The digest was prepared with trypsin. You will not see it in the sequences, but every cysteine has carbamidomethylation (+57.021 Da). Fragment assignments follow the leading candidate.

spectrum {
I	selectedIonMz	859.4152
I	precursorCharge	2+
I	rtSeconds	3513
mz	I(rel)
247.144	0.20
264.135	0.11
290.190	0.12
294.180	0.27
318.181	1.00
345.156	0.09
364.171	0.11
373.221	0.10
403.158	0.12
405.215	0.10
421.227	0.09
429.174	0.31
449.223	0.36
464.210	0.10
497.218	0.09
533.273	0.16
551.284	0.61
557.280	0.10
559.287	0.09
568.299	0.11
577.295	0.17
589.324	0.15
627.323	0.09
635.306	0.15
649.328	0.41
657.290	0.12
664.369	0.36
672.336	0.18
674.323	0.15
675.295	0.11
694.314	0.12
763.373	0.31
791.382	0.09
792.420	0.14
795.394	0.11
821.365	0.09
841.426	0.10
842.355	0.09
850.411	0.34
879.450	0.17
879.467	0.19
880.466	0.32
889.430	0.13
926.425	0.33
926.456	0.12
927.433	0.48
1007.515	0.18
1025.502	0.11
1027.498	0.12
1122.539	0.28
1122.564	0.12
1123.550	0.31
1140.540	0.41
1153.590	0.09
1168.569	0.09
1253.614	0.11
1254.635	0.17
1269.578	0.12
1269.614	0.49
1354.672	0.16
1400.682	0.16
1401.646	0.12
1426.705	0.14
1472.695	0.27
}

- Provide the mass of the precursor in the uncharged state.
  Using (m/z − 1.00728) × 2, the mass is 1716.816 Da.

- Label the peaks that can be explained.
  294.180 y2; 551.284 y4; 664.369 y5; 792.420 y6; 879.450 y7; 1007.515 y8; 1122.539 y9; 1269.614 y10; 635.306 y10++; 247.144 b2; 318.181 b3; 449.223 b4; 926.425 b8; 405.215 y3-H2O; 533.273 y4-H2O; 821.365 b7-H2O; 290.190 a3; 421.227 a4; 850.411 prec-H2O++; 497.218 internal FAMF; 1123.550 y9 isotope

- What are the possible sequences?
    VFAMFDQSQIQEFK, probability 0.99

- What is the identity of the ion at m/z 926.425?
  Peak at m/z 926.425, assigned b8: the first 8 residues (VFAMFDQS), charge 1+.

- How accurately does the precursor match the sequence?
  The calculated value is m/z 859.4163, and the resulting error is -1.3 ppm.